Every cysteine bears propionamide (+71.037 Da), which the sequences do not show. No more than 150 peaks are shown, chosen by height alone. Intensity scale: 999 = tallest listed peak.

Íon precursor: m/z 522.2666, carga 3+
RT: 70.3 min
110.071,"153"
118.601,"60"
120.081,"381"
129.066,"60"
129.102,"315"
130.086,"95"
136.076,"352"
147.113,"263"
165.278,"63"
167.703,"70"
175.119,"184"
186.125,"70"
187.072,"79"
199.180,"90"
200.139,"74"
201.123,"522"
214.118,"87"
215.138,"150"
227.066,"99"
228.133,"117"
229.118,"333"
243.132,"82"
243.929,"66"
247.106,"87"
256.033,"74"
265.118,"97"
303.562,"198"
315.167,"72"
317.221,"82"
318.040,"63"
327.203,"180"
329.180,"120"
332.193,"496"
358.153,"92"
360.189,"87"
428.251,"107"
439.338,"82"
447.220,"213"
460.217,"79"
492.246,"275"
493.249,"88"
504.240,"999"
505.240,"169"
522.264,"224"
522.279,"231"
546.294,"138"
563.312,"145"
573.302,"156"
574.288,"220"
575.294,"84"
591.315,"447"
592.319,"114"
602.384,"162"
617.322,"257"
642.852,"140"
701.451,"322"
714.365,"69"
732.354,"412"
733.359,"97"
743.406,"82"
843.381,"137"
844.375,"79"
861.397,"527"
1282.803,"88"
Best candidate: YTLNVLEDLGDGQK
Conf.: confident
Molecular formula: C68H109N17O25 | Explained intensity: 70% | Source protein: Plastin-3 (PLS3, A7E3Q8) | Protein's organism: Bos taurus | Residues whose order the peaks leave open: Y1-T2, L3-N4, G12-Q13
Annotated peaks: 129.102 (y1-H2O), 130.086 (y1-NH3), 136.076 (immonium Y), 147.113 (y1), 186.125 (internal-NV-CO), 200.139 (internal-LN-CO), 201.123 (internal-DL-CO), 214.118 (internal-NV), 215.138 (internal-TL), 228.133 (internal-LN), 229.118 (internal-DL), 243.132 (internal-LE), 247.106 (b2-H2O), 265.118 (b2), 315.167 (y3-NH3), 327.203 (internal-LNV), 329.180 (internal-TLN), 332.193 (y3), 360.189 (b3-H2O), 428.251 (internal-TLNV), 447.220 (y4), 492.246 (b4), 493.249 (b4 iso1), 504.240 (y5), 505.240 (y5 iso1), 522.264 (precursor^3), 573.302 (b5-H2O), 574.288 (b5-NH3), 575.294 (b5-NH3 iso1), 591.315 (b5), 592.319 (b5 iso1), 617.322 (y6), 732.354 (y7), 733.359 (y7 iso1), 843.381 (y8-H2O), 861.397 (y8)

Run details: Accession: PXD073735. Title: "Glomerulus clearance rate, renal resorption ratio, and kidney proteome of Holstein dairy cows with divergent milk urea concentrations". The sample analysed here came from Bos taurus. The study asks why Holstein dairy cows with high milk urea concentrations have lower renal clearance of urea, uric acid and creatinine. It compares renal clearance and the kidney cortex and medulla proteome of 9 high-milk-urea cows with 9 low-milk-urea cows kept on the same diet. The digesting enzyme was trypsin. Recorded on Q Exactive HF.